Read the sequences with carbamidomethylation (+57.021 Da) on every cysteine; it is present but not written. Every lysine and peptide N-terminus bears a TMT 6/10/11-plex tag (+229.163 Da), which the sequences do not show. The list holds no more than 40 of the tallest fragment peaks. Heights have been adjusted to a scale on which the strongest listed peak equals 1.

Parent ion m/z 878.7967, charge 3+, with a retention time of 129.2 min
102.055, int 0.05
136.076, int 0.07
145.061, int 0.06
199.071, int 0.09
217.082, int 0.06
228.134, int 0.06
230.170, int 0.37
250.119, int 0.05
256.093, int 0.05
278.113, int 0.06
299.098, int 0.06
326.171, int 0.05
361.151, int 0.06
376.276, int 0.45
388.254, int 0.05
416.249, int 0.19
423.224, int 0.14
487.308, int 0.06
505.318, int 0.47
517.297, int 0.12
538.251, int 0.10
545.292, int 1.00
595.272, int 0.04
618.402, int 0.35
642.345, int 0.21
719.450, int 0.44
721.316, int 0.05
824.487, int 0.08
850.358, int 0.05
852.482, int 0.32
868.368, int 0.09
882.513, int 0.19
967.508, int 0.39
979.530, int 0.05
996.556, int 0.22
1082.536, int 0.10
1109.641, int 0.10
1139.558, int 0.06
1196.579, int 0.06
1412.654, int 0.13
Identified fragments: y(1) +K at 376.276 | y(2) +E at 505.318 | y(3) +L at 618.402 | y(4) +T at 719.450 | y(5) +Y at 882.513 | y(6) +N at 996.556 | y(7) +I at 1109.641 | b(1) +W at 416.249 | b(2) +E at 545.292 | b(3) +P at 642.345 | b(5) +PL at 852.482 | b(6) +D at 967.508 | b(7) +D at 1082.536 | b(8) +G at 1139.558 | b(9) +G at 1196.579 | b(11) +SE at 1412.654 | y(2)-H2O at 487.308 | y(6)-NH3 at 979.530 | a(1) at 388.254 | a(2) at 517.297 | a(5) at 824.487 | internal-GS at 145.061 | internal-SE-H2O at 199.071 | internal-SE at 217.082 | internal-IN at 228.134 | internal-NY-CO at 250.119 | internal-NY at 278.113 | internal-PLD at 326.171 | internal-PPLD at 423.224 | internal-PPLDD at 538.251 | internal-PPLDDG at 595.272 | E immonium at 102.055 | Y immonium at 136.076 | cleaved tag at 230.170
Candidate: WEPPLDDGGSEIINYTLEK, high
PTMs: only the fixed ones
Chemical formula: C114[13C]8H186N24[15N]2O38
Monoisotopic mass: 2633.3630 Da
Precursor error: +2.0 ppm
Share of listed intensity explained: 95%
Source protein: Titin (Ttn, A2ASS6)
Residues: 16611-16629
Residues the ladder does not order: P4-L5, S10-E11

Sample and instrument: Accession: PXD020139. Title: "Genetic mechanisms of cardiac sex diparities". The sample is from Mus musculus. The study examines sex differences in mouse heart proteomes across the genetically diverse Collaborative Cross founder strains, in four core genotypes mice separating hormonal from chromosomal effects, and in embryonic day 9.5 hearts. Adult hearts were quantified with TMT 10-plex sets mixing sexes and strains or genotypes; embryonic hearts were analysed label-free. The enzyme used for digestion was trypsin. Which instrument and fragmentation? Q Exactive HF and HCD.